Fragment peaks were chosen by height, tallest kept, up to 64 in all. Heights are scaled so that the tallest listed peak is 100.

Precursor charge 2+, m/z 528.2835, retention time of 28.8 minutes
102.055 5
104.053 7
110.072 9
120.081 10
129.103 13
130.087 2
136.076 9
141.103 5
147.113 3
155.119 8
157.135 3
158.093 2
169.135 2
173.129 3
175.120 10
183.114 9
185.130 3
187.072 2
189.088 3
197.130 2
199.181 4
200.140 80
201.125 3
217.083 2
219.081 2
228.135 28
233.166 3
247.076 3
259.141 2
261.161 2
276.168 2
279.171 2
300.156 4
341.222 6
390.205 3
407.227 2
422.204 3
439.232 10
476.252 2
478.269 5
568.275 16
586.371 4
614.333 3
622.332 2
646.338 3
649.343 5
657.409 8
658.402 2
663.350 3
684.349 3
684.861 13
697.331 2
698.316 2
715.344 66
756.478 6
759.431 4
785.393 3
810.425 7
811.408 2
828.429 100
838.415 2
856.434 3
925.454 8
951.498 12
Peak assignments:
- y1+ +R, 175.12
- y2+ +T, 276.17
- y3+ +Y, 439.23
- y4+ +E, 568.28
- y5+ +F, 715.34
- y6+ +I, 828.43
- b2+ +NI, 228.14
- b3+ +I, 341.22
- y1-NH3+, 158.09
- y2-NH3+, 259.14
- y3-NH3+, 422.20
- y5-H2O+, 697.33
- y5-NH3+, 698.32
- y6-H2O+, 810.43
- y6-NH3+, 811.41
- a2+, 200.14
- internal IF-CO, 233.17
- internal IF, 261.16
- internal IFE, 390.21
- immonium E, 102.06
- immonium F, 120.08
- immonium Y, 136.08
Candidate: NIIFEYTR
Probability: 99%
PTMs: none | Formula: C49H74N12O14 | Intensity explained: 67% | Backbone bonds with an ion: 6 of 7 | Protein: Uncharacterized protein (MMP1241, Q6LXV5) | Protein positions: 54-61 | Order not shown by the fragments: N1-I2
Probable second peptide in the scan: DAIVAGIGLAR [z=2] - b2+ 187.07, b3+ 300.16, y6+ 586.37, y7+ 657.41, y8+ 756.48

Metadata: Species listed for the study: Nitratidesulfovibrio vulgaris str. Hildenborough and Methanococcus maripaludis S2. Digestion of the proteins employed trypsin. Fragmentation: HCD; instrument: Orbitrap Exploris 480.